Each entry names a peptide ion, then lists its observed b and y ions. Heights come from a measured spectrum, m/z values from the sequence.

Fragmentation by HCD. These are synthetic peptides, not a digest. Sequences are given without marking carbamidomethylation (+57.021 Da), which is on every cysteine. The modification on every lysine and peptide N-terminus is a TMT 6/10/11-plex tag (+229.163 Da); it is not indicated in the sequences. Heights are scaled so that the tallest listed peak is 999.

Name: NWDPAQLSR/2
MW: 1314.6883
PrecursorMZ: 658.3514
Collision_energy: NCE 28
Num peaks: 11
175.12 60 y1
262.15 10 y2
344.21 80 b1
530.29 20 b2
645.32 959 b3
671.38 999 y6
786.41 20 y7
813.41 20 b5
941.47 30 b6
972.49 20 y8
1141.58 10 b8

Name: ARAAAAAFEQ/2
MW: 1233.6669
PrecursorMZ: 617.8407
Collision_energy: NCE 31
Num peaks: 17
147.08 430 y1
276.12 100 y2
301.21 10 b1
335.71 20 b5++
371.23 70 b6++
406.75 310 b7++
423.19 50 y3
457.31 30 b2
480.28 400 b8++
494.22 20 y4
544.81 999 b9++
599.38 30 b4
670.42 40 b5
741.46 90 b6
812.49 290 b7
959.56 200 b8
1088.60 210 b9

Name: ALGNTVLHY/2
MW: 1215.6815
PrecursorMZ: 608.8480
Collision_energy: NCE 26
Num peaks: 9
301.21 20 b1
319.14 795 y2
414.29 20 b2
432.22 163 y3
518.31 897 b8++
585.36 41 b4
686.40 224 b5
785.47 510 b6
898.56 999 b7

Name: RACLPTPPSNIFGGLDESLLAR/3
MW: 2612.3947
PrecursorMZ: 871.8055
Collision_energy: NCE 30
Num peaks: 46
175.12 50 y1
246.16 20 y2
359.24 20 y3
365.72 50 b4++
386.27 10 b1
414.24 50 b5++
464.77 230 b6++
472.32 10 y4
513.29 80 b7++
559.36 70 y5
561.82 40 b8++
589.31 30 y11++
605.33 120 b9++
617.34 10 b3
662.36 729 b10++
688.40 150 y6
718.90 579 b11++
730.42 100 b4
792.43 300 b12++
794.92 30 y15++
803.43 140 y7
820.94 120 b13++
827.48 20 b5
843.45 999 y16++
849.45 90 b14++
906.00 60 b15++
916.51 50 y8
928.52 509 b6
942.50 30 y18++
963.51 110 b16++
973.53 150 y9
1028.03 30 b17++
1030.55 599 y10
1071.55 20 b18++
1128.09 30 b19++
1177.62 689 y11
1184.63 20 b20++
1209.66 30 b9
1220.15 30 b21++
1290.71 80 y12
1323.70 90 b10
1404.75 60 y13
1436.79 50 b11
1491.78 60 y14
1588.83 120 y15
1685.89 60 y16

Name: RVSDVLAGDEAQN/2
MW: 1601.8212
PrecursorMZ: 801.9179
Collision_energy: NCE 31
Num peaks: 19
133.06 80 y1
261.12 100 y2
332.16 20 y3
386.27 40 b1
450.28 80 b6++
485.80 120 b7++
514.31 40 b8++
571.82 999 b9++
636.34 619 b10++
671.86 360 b11++
687.40 320 b4
735.89 859 b12++
786.47 60 b5
899.55 100 b6
916.44 20 y9
970.59 80 b7
1142.64 120 b9
1271.68 100 b10
1342.72 100 b11

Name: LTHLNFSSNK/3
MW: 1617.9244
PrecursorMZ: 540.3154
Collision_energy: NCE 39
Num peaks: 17
291.18 749 b3++
343.25 170 b1
347.73 240 b4++
376.28 240 y1
404.75 849 b5++
444.30 549 b2
478.28 100 b6++
490.32 260 y2
521.80 20 b7++
577.35 589 y3
581.36 999 b3
588.32 10 y8++
664.38 629 y4
694.44 110 b4
808.49 60 b5
811.45 230 y5
925.49 140 y6

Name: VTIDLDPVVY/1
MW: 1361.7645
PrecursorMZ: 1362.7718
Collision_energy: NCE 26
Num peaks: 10
329.24 40 b1
430.29 30 b2
477.27 20 y4
543.37 60 b3
658.40 220 b4
771.48 110 b5
886.51 999 b6
983.56 20 b7
1082.63 90 b8
1181.70 110 b9

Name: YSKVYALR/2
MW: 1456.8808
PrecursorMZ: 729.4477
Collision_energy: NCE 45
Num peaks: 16
175.12 999 y1
288.20 70 y2
359.24 130 y3
393.23 350 b1
468.80 220 b4++
480.27 230 b2
522.30 160 y4
550.33 280 b5++
585.85 120 b6++
621.37 90 y5
837.52 190 b3
936.59 130 b4
978.63 40 y6
1065.66 90 y7
1099.66 110 b5
1170.69 40 b6

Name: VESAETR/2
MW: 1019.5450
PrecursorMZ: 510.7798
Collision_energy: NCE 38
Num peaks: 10
175.12 450 y1
276.17 999 y2
329.24 130 b1
458.28 150 b2
545.31 180 b3
563.28 170 y5
616.35 320 b4
692.32 150 y6
745.39 699 b5
846.44 80 b6

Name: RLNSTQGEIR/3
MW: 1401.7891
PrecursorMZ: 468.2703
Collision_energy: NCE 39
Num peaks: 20
175.12 679 y1
193.64 80 b1++
288.20 939 y2
307.20 50 b3++
350.72 50 b4++
386.27 40 b1
401.24 80 b5++
417.25 30 y3
465.27 230 b6++
474.27 410 y4
493.78 360 b7++
499.36 30 b2
558.30 999 b8++
602.33 310 y5
614.85 100 b9++
703.37 120 y6
790.41 70 y7
904.45 40 y8
1017.53 30 y9
1115.60 50 b8